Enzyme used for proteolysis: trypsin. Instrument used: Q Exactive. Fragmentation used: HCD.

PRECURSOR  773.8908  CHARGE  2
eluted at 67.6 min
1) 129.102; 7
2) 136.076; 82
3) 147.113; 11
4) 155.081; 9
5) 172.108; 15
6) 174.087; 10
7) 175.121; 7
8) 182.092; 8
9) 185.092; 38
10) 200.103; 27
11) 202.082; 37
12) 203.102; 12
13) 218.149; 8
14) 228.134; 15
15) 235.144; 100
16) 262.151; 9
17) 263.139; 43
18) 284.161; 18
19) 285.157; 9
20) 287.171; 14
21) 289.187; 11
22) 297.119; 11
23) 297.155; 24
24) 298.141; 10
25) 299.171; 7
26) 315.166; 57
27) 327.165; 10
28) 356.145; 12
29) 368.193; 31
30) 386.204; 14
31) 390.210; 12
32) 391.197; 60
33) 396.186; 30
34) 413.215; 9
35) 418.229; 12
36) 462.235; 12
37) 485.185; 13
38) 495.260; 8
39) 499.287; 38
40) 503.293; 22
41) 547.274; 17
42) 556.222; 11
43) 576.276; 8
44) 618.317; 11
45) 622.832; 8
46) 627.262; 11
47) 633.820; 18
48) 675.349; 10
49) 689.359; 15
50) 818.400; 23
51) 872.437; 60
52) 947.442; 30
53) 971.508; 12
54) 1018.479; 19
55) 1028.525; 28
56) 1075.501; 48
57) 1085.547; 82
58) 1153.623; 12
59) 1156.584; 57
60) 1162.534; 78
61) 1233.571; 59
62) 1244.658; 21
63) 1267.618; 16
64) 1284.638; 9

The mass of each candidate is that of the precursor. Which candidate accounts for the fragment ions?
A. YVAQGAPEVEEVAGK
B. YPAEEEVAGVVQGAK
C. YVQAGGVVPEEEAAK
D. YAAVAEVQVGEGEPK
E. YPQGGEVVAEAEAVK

The answer is YVQAGGVVPEEEAAK, option C.

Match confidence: very strong, 99%
What each peak is:
  147.113 y(1)
  218.149 y(2)
  289.187 y(3)
  418.229 y(4)
  547.274 y(5)
  872.437 y(8)
  971.508 y(9)
  1028.525 y(10)
  1085.547 y(11)
  1156.584 y(12)
  1284.638 y(13)
  263.139 b(2)
  391.197 b(3)
  462.235 b(4)
  576.276 b(6)
  675.349 b(7)
  129.102 y(1)-H2O
  1267.618 y(13)-NH3
  633.820 y(13)-H2O++
  235.144 a(2)
  172.108 internal-QA-CO
  200.103 internal-QA
  228.134 internal-VQ
  285.157 internal-AGGV
  299.171 internal-VQA
  356.145 internal-PEE
  485.185 internal-PEEE
  556.222 internal-PEEEA
  627.262 internal-PEEEAA
  136.076 Y immonium
Likely also present: NSLASGAEEADIQSR, charge 2, m/z 774.37; its peaks: y(1) 175.121, b(2) 202.082, y(2) 262.151, b(3) 315.166, b(4) 386.204, y(3) 390.210, y(4) 503.293, y(5) 618.317, y(6) 689.359, y(7) 818.400, y(8) 947.442, y(9) 1018.479, y(10) 1075.501, y(11) 1162.534, y(12) 1233.571